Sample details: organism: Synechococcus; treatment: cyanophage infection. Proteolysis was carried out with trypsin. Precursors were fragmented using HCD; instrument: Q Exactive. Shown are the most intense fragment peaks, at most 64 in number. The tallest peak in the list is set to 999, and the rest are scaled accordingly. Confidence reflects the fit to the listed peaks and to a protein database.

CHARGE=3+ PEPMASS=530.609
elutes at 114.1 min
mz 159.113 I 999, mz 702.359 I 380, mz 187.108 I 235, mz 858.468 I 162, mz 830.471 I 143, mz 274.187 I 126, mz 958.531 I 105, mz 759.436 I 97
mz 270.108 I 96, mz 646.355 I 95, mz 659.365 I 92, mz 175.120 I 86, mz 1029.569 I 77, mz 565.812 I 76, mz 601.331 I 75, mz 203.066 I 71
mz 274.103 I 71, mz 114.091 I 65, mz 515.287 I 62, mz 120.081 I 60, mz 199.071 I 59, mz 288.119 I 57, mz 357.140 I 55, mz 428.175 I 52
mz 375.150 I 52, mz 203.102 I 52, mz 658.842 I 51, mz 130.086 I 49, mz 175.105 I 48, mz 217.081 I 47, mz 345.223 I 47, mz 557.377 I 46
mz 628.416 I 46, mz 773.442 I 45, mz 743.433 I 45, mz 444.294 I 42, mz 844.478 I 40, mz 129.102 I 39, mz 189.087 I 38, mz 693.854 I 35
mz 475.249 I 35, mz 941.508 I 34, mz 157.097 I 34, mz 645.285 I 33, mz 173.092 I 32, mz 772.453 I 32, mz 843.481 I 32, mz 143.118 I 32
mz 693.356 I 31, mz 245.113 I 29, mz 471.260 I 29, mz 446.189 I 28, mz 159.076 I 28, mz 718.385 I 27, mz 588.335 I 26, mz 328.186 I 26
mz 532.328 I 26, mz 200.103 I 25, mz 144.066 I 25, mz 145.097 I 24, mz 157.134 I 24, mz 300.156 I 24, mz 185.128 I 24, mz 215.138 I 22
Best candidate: SVSDATAQAIDKEVR
Assignment confidence: 99%
Chemical formula: C65H112N20O26; Monoisotopic mass: 1588.8057 Da; Cleavages seen: 11 of 14; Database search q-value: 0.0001; Neutral mass: 1588.805 Da; Order taken from the database: S1-V2, D11-E13
Identified fragments:
m/z 159.113: a2
m/z 702.359: y13(2+)
m/z 187.108: b2
m/z 830.471: y7
m/z 274.187: y2
m/z 958.531: y8
m/z 759.436: y6
m/z 270.108: int. DAT-H2O
m/z 646.355: y5
m/z 175.120: y1
m/z 1029.569: y9
m/z 565.812: y10(2+)
m/z 601.331: y11(2+)
m/z 203.066: int. SD
m/z 274.103: int. SDA
m/z 515.287: y9(2+)
m/z 288.119: int. DAT
m/z 375.150: int. SDAT
m/z 658.842: y12(2+)
m/z 693.854: y13-H2O(2+) 13C
m/z 941.508: y8-NH3
m/z 173.092: int. AT
m/z 693.356: y13-H2O(2+)
m/z 471.260: y8-NH3(2+)
m/z 200.103: int. AQ
m/z 145.097: int. AT-CO
m/z 157.134: int. AI-CO
m/z 300.156: int. AID
m/z 185.128: int. AI